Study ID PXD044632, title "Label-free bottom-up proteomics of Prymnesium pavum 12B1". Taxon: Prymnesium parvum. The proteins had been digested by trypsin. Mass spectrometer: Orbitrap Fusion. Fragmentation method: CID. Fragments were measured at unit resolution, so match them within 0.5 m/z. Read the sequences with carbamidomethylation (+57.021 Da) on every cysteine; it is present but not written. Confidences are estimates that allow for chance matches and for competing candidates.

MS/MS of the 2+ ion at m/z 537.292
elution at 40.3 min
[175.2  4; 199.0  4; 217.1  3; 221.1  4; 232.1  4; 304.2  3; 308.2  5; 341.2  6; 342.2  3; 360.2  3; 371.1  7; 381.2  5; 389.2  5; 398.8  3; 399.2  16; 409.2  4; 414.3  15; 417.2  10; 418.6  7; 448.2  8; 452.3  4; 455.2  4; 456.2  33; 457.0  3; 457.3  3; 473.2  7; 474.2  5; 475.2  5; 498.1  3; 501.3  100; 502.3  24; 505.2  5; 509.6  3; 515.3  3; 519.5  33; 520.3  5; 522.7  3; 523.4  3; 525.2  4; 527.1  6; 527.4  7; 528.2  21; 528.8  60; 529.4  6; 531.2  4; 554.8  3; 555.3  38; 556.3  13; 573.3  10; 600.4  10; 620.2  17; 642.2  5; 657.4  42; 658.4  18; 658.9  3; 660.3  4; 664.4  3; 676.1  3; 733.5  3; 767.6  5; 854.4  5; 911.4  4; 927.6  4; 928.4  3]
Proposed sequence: ESSLGVSPAVK
ID confidence: 99%
Competing matches: none found
Calculated mass: 1072.5764 Da; Backbone bonds with an ion: 6 of 10; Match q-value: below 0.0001; Neutral mass: 1072.569 Da; Order not shown by the fragments: E1-S2, P8-K11
Interpreted peaks:
- b2-H2O+, 199.0
- b2+, 217.1
- b3+, 304.2
- a4+, 389.2
- b4-H2O+, 399.2
- y4+, 414.3
- b4+, 417.2
- b5-H2O+, 456.2
- y5+, 501.3
- y5+ M+1, 502.3
- precursor-H2O++, 528.8
- b6-H2O+, 555.3
- b6-H2O+ M+1, 556.3
- b6+, 573.3
- y6+, 600.4
- b7-H2O+, 642.2
- y7+, 657.4
- y7+ M+1, 658.4
- b7+, 660.3